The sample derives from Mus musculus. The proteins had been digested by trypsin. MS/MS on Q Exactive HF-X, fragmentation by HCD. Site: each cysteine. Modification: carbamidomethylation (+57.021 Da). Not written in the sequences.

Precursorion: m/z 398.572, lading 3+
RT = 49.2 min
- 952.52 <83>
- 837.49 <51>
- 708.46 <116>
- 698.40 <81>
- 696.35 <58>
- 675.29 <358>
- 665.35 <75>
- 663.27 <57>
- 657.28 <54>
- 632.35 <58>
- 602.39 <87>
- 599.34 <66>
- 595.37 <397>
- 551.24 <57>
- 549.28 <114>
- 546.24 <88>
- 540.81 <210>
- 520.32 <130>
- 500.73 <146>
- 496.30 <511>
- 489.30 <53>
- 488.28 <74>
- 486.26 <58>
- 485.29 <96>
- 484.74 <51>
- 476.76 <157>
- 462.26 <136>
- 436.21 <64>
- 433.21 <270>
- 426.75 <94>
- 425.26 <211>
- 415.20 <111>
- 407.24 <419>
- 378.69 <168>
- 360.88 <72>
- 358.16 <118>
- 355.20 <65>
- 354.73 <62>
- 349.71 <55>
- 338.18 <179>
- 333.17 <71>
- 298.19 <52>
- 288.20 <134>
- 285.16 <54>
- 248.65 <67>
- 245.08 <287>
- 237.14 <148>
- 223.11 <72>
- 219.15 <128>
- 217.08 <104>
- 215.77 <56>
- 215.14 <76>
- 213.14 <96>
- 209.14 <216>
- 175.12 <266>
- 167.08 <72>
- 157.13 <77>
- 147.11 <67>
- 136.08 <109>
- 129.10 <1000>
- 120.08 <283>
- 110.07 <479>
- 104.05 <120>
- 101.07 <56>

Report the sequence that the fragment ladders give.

The precursor sits at m/z 398.572 with charge 3+, so the neutral mass is 1192.694 Da.

y series, C-terminal end first, starting from the mass of water plus a proton (19.018):
y1 175.12: +156.10 = R
y2 288.20: +113.08 = L/I
y3 425.26: +137.06 = H
y4 496.30: +71.04 = A
y5 595.37: +99.07 = V
y6 708.46: +113.09 = L/I
y7 837.49: +129.03 = E
y8 952.52: +115.03 = D
Gap from the last y ion to MH+: 241.18 = a gap that may be K + L/I (this step gives no order)

Reading the b ions from the N-terminus, with a proton (1.007) as the start:
b ion 486.26: +485.25 = an unread stretch
b ion 599.34: +113.08 = L/I
b ion 698.40: +99.06 = V

Result: {241.18}DELVAHLR, incomplete where a mass is shown. Each L may be isoleucine.

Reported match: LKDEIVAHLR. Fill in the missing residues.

Gap 241.18 -> LK (241.179)
Total: 1192.693 Da calculated, 1192.694 Da from the precursor.

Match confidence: 0.99
Assignments: imm H at 110.07 | y1 at 175.12 | y3 2+ at 213.14 | y4 2+ at 248.65 | y2 at 288.20 | y5 2+ at 298.19 | b6 2+ at 349.71 | y6 2+ at 354.73 | internal DEI at 358.16 | y9 3+ at 360.88 | y3 at 425.26 | y8 2+ at 476.76 | b4 at 486.26 | y4 at 496.30 | y9 2+ at 540.81 | y5 at 595.37 | b5 at 599.34 | b6 at 698.40 | y6 at 708.46 | y7 at 837.49 | y8 at 952.52